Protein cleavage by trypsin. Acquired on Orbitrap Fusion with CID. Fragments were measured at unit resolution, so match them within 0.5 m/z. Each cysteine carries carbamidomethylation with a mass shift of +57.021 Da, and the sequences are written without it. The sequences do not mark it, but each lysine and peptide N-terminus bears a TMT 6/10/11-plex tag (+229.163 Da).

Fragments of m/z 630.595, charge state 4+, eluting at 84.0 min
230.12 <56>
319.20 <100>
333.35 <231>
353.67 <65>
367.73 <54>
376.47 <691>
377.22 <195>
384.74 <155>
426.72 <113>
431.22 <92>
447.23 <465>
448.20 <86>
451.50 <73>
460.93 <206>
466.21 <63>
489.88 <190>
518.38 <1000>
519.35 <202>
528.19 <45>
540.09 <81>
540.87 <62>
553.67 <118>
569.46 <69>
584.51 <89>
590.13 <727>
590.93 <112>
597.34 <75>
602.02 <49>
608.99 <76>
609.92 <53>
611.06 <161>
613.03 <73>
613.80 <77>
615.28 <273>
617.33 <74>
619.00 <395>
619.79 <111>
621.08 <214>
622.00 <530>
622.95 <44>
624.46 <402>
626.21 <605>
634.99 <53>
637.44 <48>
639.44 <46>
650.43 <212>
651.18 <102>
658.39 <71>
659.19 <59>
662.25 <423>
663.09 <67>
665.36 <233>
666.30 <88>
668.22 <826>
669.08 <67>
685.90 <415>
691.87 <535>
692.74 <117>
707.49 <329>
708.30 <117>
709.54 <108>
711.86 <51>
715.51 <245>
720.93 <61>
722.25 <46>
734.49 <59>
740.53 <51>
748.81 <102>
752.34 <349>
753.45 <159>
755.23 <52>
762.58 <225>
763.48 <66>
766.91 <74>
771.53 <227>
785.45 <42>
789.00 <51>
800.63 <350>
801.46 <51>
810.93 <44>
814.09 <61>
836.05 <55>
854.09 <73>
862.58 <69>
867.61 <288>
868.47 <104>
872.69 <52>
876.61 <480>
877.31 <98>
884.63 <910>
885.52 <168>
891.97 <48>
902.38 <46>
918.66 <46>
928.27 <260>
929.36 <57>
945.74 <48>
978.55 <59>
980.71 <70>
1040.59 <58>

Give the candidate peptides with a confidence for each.
GGSPHSPAWNGYTPLHIAAK
Chance of being right: 0.99

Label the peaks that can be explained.
b5^2 (333.35); y1 or b6^2 (376.47); y5^2 (384.74); b3 (431.22); y2 (447.23); y2 M+1 (448.20); b8^2 (460.93); y7^2 (489.88); y3 (518.38); y3 M+1 (519.35); y14^3 (590.13); b10^2 (611.06); y15^3 (619.00); y9^2 (622.00); precursor-18^4 (626.21); b11^2 (639.44); y10^2 (650.43); b5 (665.36); b5 M+1 (666.30); b17^3 (668.22); b18^3 (691.87); y11^2 (707.49); b12^2 (720.93); b6 (752.34); b6 M+1 (753.45); b13-18^2 (762.58); b13^2 (771.53); y12^2 (800.63); y13^2 (836.05); b15-18^2 (867.61); b15^2 (876.61); y14^2 (884.63); y15^2 (928.27); y7 (978.55)

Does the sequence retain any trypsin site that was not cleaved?
No.

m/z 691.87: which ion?
Ion: b18^3. m/z: 691.87. Corresponds to the first 18 residues (GGSPHSPAWNGYTPLHIA), charge 3+.